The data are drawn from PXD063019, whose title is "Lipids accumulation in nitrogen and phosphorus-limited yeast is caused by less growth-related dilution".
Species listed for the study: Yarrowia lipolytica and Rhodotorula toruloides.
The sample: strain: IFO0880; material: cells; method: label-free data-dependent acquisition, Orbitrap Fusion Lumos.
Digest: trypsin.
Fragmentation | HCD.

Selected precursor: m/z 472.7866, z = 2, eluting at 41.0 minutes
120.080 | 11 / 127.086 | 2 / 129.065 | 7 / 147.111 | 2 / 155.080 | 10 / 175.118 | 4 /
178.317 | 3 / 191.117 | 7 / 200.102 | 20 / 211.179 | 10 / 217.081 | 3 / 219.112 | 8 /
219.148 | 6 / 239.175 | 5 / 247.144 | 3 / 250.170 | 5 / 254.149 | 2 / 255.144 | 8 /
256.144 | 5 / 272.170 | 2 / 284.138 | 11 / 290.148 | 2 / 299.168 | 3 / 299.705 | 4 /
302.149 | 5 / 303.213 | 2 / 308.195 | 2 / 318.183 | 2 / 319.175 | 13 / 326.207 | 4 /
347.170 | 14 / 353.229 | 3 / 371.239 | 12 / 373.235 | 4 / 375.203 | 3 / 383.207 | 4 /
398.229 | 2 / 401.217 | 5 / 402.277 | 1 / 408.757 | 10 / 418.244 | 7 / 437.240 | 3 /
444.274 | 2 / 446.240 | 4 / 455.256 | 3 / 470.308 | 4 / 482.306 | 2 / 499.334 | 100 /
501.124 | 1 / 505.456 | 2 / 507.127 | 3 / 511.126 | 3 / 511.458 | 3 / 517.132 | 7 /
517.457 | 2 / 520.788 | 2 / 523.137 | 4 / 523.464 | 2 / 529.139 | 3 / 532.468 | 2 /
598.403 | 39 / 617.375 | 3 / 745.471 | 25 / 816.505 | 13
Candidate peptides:
#1 GAAFVPVRK, probability 99%
Elemental formula: C44H73N13O10
Calculated monoisotopic mass: 943.5603 Da
Precursor mass error: -1.8 ppm
Matched intensity: 67%
Bond coverage: 8 of 8
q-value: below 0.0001
Measured neutral mass: 943.559 Da
Termini: one end was not made by the enzyme
Peak identities: y1 = 147.11, y2 = 303.21, y3 = 402.28, y4 = 499.33, y4(2+) = 250.17, y5 = 598.40, y5(2+) = 299.71, y6 = 745.47, y6(2+) = 373.24, y7 = 816.51, y7(2+) = 408.76, y8(2+) = 444.27, b2 = 129.07, b3 = 200.10, b4 = 347.17, b5 = 446.24, y4-NH3 = 482.31, a4 = 319.18, a5 = 418.24, AF-CO internal = 191.12, AF internal = 219.11, FV-CO internal = 219.15, FV internal = 247.14, AAF internal = 290.15, PVR internal = 353.23, immonium F = 120.08